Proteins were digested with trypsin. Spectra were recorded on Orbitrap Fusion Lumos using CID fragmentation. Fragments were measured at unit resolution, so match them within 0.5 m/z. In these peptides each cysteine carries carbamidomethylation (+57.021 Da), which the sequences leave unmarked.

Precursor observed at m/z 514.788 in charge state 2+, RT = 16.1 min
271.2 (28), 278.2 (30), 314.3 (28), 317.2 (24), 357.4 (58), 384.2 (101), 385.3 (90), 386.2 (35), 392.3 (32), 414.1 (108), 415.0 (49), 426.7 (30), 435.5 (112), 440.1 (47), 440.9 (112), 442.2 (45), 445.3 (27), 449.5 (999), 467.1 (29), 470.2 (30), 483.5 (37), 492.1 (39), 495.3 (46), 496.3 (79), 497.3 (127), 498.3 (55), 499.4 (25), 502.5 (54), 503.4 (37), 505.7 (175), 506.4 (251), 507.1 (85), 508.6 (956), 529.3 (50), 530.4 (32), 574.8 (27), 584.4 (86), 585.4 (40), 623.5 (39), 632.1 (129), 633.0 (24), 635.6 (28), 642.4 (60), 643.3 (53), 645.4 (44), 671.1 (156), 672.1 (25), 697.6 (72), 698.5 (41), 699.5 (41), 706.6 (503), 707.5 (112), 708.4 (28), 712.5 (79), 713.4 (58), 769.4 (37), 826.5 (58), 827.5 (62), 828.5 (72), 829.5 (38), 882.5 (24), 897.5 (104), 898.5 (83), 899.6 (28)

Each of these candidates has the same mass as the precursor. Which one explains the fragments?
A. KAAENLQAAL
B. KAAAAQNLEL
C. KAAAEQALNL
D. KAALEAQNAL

KAALEAQNAL, candidate D. A count of matched b and y ions gives 7 for A, 5 for B, 5 for C and 12 for D.

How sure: high, 99%
Fragment annotation: {"271.2": "b3", "317.2": "y3", "384.2": "b4", "414.1": "b8 2+", "445.3": "y4", "449.5": "b9 2+", "495.3": "b5-H2O", "496.3": "b5-NH3", "505.7": "p-H2O 2+", "584.4": "b6", "585.4": "b6 isotope", "645.4": "y6", "712.5": "b7", "826.5": "b8", "882.5": "y9-H2O", "897.5": "b9"}